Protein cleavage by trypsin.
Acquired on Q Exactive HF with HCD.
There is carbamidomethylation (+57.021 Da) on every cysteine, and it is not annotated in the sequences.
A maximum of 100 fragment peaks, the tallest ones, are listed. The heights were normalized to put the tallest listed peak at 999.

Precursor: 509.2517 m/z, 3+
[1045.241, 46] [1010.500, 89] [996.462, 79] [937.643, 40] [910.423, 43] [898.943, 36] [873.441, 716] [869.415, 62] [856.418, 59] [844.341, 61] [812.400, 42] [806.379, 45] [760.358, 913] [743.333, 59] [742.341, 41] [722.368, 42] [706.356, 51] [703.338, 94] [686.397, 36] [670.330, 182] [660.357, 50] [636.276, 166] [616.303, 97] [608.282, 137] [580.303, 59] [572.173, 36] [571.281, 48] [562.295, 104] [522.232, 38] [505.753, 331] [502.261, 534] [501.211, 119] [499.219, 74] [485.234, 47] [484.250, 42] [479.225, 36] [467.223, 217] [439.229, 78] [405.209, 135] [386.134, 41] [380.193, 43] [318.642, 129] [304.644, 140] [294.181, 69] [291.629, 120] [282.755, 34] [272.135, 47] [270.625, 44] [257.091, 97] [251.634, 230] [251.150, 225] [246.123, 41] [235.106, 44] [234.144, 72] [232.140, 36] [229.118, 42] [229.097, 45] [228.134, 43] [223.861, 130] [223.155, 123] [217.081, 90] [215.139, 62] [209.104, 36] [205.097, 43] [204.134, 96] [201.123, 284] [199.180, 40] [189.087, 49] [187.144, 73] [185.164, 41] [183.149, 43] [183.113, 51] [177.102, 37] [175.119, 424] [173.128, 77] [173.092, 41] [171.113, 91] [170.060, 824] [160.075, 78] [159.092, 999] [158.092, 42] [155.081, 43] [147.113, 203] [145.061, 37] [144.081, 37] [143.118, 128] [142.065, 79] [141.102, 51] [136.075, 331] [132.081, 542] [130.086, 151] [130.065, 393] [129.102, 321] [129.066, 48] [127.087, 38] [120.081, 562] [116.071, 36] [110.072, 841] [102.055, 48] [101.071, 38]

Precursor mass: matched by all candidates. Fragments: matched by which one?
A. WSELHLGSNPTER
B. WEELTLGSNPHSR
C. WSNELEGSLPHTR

A. How many b and y ions does each candidate match? 12 for A, 2 for B and 2 for C.

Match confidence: very strong, 99%
Peak identities: y1 at 175.12, y3 at 405.21, y4 at 502.26, y4^2+ at 251.63, y5 at 616.30, y6 at 703.34, y7 at 760.36, y8 at 873.44, y9 at 1010.50, y9^2+ at 505.75, y10^2+ at 562.30, y12^2+ at 670.33, y1-NH3 at 158.09, y4-H2O at 484.25, y4-NH3 at 485.23, y7-H2O at 742.34, y7-NH3 at 743.33, y8-NH3 at 856.42, a2 at 246.12, internal LG-CO at 143.12, internal GS at 145.06, internal LG at 171.11, internal SE-CO at 189.09, internal SE at 217.08, internal LH-CO at 223.16, internal LH at 251.15, internal ELH at 380.19, internal SELH at 467.22, immonium E at 102.06, immonium H at 110.07, immonium W at 159.09